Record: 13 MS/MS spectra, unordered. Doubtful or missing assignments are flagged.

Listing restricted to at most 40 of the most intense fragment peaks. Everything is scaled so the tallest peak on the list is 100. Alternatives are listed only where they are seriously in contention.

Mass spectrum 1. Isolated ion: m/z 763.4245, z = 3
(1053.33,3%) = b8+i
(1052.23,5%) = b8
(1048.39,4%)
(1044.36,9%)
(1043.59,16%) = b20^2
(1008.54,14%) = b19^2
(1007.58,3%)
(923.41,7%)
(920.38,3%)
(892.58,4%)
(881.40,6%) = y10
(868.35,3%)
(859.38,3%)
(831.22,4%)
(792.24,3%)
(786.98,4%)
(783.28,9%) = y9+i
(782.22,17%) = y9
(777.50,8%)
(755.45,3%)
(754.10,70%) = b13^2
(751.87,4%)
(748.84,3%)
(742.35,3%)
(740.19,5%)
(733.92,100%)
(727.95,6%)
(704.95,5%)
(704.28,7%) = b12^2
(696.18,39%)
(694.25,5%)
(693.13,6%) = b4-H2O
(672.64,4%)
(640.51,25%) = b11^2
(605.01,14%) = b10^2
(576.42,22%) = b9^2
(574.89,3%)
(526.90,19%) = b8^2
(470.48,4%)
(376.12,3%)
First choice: (+229.16)-NFYGGNGIVGAQVPLGAGIALA
Conf.: 60%
Measured neutral mass: 2287.252 Da

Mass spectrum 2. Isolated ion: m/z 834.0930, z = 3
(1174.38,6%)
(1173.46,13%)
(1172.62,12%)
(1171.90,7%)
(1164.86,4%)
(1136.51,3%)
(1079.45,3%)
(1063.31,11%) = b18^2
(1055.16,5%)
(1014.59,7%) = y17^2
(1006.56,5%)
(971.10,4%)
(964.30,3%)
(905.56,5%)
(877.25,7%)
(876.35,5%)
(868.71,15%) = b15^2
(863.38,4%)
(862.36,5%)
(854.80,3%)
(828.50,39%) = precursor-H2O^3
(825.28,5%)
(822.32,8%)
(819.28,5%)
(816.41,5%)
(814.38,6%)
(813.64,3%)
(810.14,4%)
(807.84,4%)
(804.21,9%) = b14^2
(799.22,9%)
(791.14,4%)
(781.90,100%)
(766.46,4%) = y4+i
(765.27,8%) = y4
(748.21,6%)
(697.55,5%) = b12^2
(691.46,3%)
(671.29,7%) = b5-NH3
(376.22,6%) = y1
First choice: (+229.16)-NETGGGEGVEVLVNEPYEK(+229.16), carrying a sodium ion in place of a proton (+21.982 Da) at an undetermined site
Conf.: 40%
Measured neutral mass: 2499.257 Da

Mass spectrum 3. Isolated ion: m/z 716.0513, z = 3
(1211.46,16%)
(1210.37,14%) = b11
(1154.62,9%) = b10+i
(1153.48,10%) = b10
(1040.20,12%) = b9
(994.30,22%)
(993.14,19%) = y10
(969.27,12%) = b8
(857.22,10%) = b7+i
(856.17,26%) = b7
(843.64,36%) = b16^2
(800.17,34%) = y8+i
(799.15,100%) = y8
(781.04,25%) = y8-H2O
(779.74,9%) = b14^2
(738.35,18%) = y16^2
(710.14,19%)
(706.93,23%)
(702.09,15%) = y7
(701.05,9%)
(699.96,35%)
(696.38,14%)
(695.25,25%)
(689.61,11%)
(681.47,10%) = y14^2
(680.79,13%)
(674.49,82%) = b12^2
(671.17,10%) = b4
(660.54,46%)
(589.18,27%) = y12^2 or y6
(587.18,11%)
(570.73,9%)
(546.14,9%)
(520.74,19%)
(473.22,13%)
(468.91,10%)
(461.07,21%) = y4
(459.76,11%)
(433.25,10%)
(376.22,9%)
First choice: (+229.16)-VNIDGGAIALGHPLGAS(-18.01)GC(+57.02)R
Conf.: 85%
Explained intensity: 60%
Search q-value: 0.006
Measured neutral mass: 2145.132 Da

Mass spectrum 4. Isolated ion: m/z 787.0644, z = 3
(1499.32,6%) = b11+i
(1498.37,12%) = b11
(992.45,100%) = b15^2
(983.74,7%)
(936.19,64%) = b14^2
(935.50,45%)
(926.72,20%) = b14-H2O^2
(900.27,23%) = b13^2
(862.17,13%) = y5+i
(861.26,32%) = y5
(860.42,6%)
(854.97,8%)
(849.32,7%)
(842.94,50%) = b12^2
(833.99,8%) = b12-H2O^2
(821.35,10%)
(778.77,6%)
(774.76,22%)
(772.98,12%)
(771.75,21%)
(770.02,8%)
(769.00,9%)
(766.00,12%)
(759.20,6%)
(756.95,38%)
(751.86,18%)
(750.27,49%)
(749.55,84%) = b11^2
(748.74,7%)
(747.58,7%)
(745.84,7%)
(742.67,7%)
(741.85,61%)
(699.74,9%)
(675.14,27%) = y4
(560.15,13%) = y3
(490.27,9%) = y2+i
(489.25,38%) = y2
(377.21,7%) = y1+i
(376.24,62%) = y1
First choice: (+229.16)-LAGYDDFNC(+57.02)NVWDALK(+229.16)
Conf.: 90%
Explained intensity: 60%
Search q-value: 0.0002
Measured neutral mass: 2358.171 Da

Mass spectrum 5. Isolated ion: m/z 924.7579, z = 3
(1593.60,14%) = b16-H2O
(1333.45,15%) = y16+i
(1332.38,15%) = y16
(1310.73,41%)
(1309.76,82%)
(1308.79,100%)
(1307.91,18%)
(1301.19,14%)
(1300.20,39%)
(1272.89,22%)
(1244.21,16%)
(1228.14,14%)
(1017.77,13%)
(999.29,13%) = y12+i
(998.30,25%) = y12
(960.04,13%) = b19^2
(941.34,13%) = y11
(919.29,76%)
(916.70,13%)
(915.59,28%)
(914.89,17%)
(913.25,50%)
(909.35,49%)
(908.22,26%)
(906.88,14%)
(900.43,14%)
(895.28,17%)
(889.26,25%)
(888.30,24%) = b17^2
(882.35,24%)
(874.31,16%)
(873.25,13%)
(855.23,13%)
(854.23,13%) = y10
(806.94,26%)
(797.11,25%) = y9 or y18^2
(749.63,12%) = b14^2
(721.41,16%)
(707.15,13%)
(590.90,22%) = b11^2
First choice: (+229.16)-GGSFGGR(+14.02)SSGSPYGGGYGSGGGSGGYGSR
Conf.: 30%
Measured neutral mass: 2771.252 Da

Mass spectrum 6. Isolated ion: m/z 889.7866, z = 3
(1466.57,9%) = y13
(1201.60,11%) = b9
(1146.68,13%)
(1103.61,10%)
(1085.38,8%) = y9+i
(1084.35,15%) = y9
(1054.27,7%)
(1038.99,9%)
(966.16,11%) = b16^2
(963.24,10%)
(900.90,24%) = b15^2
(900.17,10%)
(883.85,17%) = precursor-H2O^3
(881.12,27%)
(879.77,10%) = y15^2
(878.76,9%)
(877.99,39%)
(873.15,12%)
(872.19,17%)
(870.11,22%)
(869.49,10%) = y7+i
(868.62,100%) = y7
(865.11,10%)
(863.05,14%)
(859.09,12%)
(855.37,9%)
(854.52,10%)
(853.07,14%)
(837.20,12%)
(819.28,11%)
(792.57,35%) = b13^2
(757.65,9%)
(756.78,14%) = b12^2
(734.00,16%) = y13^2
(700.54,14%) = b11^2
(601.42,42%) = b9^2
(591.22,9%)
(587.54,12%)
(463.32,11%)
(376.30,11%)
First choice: (+229.16)-RIPSAVGYQPTLATDMGTM(+15.99)QER
Conf.: 60%
Lower-ranked matches: (+229.16)-RIPSAVGYQPTLATDM(+15.99)GTMQER (confidence 25%)
Measured neutral mass: 2666.338 Da

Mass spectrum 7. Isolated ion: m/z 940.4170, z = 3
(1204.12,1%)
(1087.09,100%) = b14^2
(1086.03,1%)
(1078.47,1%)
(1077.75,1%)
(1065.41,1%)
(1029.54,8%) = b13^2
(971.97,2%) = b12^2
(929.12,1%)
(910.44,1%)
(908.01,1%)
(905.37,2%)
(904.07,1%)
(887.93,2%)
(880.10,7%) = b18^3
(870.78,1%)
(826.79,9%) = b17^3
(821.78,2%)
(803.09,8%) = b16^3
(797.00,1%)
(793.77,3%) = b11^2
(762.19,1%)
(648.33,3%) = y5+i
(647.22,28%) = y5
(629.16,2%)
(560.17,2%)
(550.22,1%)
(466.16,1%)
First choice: (+229.16)-EYEATLEEC(+57.02)C(+57.02)AK(+229.16)DDPHAC(+57.02)Y
Conf.: 90%
Explained intensity: 86%
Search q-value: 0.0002
Measured neutral mass: 2818.229 Da

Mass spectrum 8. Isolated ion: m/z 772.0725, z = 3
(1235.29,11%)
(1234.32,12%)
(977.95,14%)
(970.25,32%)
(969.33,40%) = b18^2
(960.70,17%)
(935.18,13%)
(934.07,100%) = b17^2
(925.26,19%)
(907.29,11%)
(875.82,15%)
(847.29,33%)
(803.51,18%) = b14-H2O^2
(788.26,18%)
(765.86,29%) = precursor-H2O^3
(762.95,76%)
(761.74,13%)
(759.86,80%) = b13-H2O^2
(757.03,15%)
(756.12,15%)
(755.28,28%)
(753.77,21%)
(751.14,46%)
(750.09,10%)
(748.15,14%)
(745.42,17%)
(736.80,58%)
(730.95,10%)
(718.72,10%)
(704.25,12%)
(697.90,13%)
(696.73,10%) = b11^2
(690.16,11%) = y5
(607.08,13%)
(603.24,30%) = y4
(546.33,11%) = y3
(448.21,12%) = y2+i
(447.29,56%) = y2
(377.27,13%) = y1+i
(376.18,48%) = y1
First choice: (+229.16)-TMEDQLSSLGTGSSSGVAK(+229.16) via the M+1 peak
Conf.: 90%
Explained intensity: 45%
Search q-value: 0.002
Measured neutral mass: 2313.196 Da (M+1 peak)

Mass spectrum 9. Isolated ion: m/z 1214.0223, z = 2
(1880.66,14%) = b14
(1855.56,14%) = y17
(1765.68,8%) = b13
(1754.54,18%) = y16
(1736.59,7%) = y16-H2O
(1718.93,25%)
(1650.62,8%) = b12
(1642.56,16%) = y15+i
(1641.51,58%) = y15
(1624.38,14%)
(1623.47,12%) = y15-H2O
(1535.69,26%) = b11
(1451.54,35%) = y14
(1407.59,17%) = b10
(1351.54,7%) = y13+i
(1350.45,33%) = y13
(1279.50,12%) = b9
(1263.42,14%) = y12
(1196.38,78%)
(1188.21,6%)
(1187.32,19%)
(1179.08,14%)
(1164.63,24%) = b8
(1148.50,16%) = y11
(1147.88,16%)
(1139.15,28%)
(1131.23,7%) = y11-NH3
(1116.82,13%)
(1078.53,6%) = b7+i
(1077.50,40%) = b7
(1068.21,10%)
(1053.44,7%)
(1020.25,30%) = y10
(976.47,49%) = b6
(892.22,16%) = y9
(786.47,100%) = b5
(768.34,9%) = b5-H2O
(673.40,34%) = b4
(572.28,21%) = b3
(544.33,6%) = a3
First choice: (+229.16)-DNLTLW(+3.99)TSDQQDDDGGEGNN
Conf.: 90%
Explained intensity: 74%
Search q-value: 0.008
Measured neutral mass: 2426.030 Da

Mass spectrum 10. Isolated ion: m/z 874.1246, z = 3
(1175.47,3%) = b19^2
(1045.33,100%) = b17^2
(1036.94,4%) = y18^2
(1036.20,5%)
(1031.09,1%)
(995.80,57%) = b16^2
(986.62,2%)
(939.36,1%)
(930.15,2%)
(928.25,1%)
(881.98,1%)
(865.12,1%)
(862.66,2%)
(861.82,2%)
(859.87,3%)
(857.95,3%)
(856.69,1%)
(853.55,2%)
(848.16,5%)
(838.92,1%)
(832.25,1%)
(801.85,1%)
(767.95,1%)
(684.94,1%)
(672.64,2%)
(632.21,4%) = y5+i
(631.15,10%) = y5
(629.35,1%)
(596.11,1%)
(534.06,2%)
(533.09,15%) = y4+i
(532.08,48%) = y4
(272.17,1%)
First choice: (+229.16)-FDGALNVD(-18.01)LTEFQTNLVPYPR
Conf.: 15%
Lower-ranked matches: (+229.16)-FDGALNVDLT(-18.01)EFQTNLVPYPR (confidence 15%)
Measured neutral mass: 2619.352 Da

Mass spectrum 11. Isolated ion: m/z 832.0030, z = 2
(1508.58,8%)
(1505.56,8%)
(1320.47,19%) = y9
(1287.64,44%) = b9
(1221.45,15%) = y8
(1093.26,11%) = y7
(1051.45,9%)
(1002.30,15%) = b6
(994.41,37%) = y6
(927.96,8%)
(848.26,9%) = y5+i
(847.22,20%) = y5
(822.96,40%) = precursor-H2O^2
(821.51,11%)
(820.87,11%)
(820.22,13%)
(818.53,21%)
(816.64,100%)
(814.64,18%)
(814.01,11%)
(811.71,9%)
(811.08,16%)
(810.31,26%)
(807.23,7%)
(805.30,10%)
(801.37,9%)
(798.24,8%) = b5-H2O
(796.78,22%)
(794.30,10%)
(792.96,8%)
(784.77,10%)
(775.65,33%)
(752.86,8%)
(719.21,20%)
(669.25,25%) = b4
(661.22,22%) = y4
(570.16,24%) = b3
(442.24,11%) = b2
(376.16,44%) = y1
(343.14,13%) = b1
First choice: (+229.16)-IVQVFWGLDK(+229.16)
Conf.: 99%
Explained intensity: 47%
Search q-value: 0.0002
Measured neutral mass: 1661.991 Da

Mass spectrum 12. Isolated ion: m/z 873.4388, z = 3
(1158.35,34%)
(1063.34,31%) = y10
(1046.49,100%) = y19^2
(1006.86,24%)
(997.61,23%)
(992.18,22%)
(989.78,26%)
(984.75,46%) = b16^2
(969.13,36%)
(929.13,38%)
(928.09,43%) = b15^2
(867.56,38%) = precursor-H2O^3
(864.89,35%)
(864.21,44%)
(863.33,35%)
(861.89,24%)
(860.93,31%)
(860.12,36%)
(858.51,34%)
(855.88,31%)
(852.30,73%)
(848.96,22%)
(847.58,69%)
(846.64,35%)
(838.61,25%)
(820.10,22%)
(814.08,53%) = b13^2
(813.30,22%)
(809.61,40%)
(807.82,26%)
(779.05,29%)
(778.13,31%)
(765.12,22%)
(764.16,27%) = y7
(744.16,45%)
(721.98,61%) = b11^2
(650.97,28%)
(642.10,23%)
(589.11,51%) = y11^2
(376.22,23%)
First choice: (+229.16)-SIPDGTEH(+57.02)GDFLALDLGGTNFR
Conf.: 35%
Measured neutral mass: 2617.295 Da

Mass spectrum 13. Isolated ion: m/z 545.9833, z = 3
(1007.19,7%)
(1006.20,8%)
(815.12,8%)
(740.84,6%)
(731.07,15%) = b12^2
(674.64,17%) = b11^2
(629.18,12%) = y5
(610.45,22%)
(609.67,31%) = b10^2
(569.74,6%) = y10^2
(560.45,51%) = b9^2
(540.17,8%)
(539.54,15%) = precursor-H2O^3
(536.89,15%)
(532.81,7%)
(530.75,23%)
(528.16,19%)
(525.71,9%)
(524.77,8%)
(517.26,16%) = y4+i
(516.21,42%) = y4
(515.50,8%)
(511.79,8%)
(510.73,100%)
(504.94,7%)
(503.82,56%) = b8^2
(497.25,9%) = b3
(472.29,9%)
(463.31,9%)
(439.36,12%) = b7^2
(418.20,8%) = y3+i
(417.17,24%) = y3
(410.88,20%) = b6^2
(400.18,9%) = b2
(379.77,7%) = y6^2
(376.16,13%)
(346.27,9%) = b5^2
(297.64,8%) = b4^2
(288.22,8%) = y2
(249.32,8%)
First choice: (+229.16)-LGPPPEGELVELR via the M+1 peak
Conf.: 99%
Explained intensity: 55%
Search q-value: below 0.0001
Measured neutral mass: 1634.928 Da (M+1 peak)

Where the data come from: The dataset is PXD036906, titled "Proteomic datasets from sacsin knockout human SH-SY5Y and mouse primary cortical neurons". The sample analysed here came from Mus musculus. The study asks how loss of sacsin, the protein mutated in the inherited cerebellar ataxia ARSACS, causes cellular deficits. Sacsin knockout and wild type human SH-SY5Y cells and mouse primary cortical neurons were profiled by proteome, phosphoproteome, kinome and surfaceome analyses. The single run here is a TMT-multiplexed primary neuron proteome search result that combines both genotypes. The proteins were cleaved with trypsin. The method of fragmentation was CID. MS2 resolution: low (0.5 m/z tolerance).